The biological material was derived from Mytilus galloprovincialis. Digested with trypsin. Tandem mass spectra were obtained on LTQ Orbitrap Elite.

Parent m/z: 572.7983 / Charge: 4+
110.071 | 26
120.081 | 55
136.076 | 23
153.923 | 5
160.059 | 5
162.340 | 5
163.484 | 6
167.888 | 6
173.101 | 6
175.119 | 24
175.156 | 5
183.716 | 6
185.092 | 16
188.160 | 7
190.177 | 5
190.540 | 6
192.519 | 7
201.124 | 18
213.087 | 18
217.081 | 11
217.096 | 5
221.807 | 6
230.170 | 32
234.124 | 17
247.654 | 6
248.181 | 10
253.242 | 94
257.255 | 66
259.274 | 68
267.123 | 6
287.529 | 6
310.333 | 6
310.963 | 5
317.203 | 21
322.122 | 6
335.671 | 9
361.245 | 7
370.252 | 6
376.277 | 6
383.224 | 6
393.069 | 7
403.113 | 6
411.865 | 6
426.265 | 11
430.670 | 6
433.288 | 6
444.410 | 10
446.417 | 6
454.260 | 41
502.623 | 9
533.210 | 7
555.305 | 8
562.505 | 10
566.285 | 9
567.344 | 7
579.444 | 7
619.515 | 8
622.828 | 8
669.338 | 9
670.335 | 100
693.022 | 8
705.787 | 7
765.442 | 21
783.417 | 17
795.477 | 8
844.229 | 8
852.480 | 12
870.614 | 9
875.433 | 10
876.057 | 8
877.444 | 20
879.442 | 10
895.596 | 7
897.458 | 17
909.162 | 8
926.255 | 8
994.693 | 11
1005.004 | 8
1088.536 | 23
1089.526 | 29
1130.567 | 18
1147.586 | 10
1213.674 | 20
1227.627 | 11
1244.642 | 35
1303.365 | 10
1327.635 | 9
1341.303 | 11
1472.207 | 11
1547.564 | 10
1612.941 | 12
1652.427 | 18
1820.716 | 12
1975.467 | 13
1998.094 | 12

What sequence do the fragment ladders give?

Converting the precursor at m/z 572.7983 (4+) to neutral mass gives 2287.164 Da.

From the C-terminus, the y series, with water plus one proton (19.018) as its origin:
y1 175.119: +156.101 = R
y? 1147.586: +972.467 = unidentified residues
y? 1244.642: +97.056 = P
Last y ion to whole peptide (MH+): 1043.53 = unidentified residues

b series, N-terminal residue first, counted from a proton (1.007):
b1 317.203: +316.196 = S with the terminal +229.16
b2 454.260: +137.057 = H
b3 555.305: +101.045 = T
b4 670.335: +115.030 = D
b5 783.417: +113.082 = L/I
b6 897.458: +114.041 = N

Given the precursor mass, the b ion at 897.458 and the y ion at 1244.642 break bonds that are 147.08 apart: F

These steps get as far as (+229.16)-SHTDLNFP[gap 972.467]R, leaving the gaps open. Read L as L or I.

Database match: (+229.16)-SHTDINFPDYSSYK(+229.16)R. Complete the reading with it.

972.467 = DYSSYK(+229.16) (calculated 972.476)
The whole peptide comes to 2287.164 Da, against 2287.164 measured.

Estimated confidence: high
Interpreted peaks: y1+ 175.12 | y7+ 1147.59 | y8+ 1244.64 | y8++ 622.83 | b1+ 317.20 | b2+ 454.26 | b3+ 555.31 | b4+ 670.34 | b4++ 335.67 | b5+ 783.42 | b6+ 897.46 | y4-NH3+ 765.44 | y4-NH3++ 383.22 | y5-NH3+ 852.48 | y7-NH3+ 1130.57 | y8-NH3+ 1227.63 | b6-H2O+ 879.44 | a2+ 426.27 | H immonium 110.07 | F immonium 120.08 | Y immonium 136.08 | intact tag 230.17